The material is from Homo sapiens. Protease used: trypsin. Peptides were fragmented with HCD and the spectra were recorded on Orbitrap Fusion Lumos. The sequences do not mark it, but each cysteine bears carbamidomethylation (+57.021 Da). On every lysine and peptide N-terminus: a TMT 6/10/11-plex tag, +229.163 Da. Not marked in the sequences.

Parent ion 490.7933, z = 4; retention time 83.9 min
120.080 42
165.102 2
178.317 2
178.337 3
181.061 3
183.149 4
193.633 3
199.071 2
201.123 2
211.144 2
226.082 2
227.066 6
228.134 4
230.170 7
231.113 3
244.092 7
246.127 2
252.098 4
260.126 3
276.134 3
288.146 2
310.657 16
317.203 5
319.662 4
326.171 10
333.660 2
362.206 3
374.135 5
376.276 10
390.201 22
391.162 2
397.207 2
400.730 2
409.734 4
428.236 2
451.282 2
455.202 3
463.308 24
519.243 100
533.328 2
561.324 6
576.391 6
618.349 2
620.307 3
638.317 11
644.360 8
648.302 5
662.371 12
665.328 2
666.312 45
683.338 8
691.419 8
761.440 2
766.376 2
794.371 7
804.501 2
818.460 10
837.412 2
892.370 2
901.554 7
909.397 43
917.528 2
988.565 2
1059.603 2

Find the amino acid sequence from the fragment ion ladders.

Precursor at m/z 490.7933 and 4+, hence neutral mass 1959.144 Da.

Reading from the C-terminal end, the y series starts at water plus a proton (19.018):
y1 376.276: +357.258 = K(+229.16)
y2 463.308: +87.032 = S
y3 576.391: +113.083 = L/I
y4 691.419: +115.028 = D
y5 804.501: +113.082 = L/I
y6 901.554: +97.053 = P
Last y ion to MH+: 1058.60 = a stretch of undetermined residues

Series: b; read from: N-terminus; start: a proton (1.007):
b1 317.203: +316.196 = S with the terminal +229.16
b3 561.324: +244.121 = a gap that may be F + P, or L/I + M (this step gives no order)
b4 662.371: +101.047 = T
b5 761.440: +99.069 = V
b6 818.460: +57.020 = G
b7 917.528: +99.068 = V
b8 988.565: +71.037 = A
b9 1059.603: +71.038 = A

These steps get as far as S(244.121 Da)TVGVAAPLDLSK, leaving the gaps open. L = Leu or Ile.

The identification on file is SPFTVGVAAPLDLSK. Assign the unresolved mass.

PF accounts for the 244.121 gap (calc. 244.121).
Calculated mass 1959.145 Da; observed 1959.144 Da.

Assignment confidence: 0.99
Assigned peaks:
  376.276 y1+
  463.308 y2+
  576.391 y3+
  691.419 y4+
  804.501 y5+
  901.554 y6+
  451.282 y6++
  317.203 b1+
  561.324 b3+
  662.371 b4+
  761.440 b5+
  818.460 b6+
  917.528 b7+
  988.565 b8+
  1059.603 b9+
  644.360 b4-H2O+
  533.328 a3+
  228.134 int(GVA)
  326.171 int(PLD)
  397.207 int(APLD)
  120.080 imm F
  230.170 whole tag